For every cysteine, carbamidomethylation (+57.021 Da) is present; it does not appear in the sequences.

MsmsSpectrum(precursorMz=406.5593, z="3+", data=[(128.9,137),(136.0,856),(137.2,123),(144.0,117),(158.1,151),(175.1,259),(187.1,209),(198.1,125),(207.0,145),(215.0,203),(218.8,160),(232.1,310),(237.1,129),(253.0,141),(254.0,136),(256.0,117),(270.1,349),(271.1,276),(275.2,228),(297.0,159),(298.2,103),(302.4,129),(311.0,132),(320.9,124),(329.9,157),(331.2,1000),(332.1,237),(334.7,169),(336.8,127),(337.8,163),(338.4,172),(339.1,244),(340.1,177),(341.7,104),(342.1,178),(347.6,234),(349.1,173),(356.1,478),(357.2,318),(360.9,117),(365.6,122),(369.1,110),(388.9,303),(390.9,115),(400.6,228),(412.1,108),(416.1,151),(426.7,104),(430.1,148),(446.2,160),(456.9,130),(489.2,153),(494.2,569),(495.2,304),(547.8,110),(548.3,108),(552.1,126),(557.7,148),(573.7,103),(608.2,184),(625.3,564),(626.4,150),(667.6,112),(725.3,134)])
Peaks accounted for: y1 (175.1), y2 (232.1), y3 (331.2), y4 (494.2), b3 (356.1), b6 (625.3), y1-NH3 (158.1), b3-NH3 (339.1), imm. Y (136.0), b6 13C (626.4)
Candidates, best first:
- KLNPGDVYVGR (almost certain)
Modified residues: none
Formula: C54H88N16O16
Theoretical neutral mass: 1216.6564 Da
Precursor mass error: -0.3 ppm
Share of listed intensity explained: 34%
Backbone bonds with an ion: 6 of 10
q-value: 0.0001
From protein: Polyribonucleotide nucleotidyltransferase (pnp, Q115K2)
Residues: 628-638
Taxon: Trichodesmium erythraeum
Precursor neutral mass: 1216.656 Da
Stretches of unproven order: K1-N3, P4-D6

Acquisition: Organism(s): Trichodesmium erythraeum IMS101. Sample details: strain: IMS101. Digestion: trypsin. Which instrument? Orbitrap Fusion. Fragment masses are of low resolution, good to about 0.5 m/z.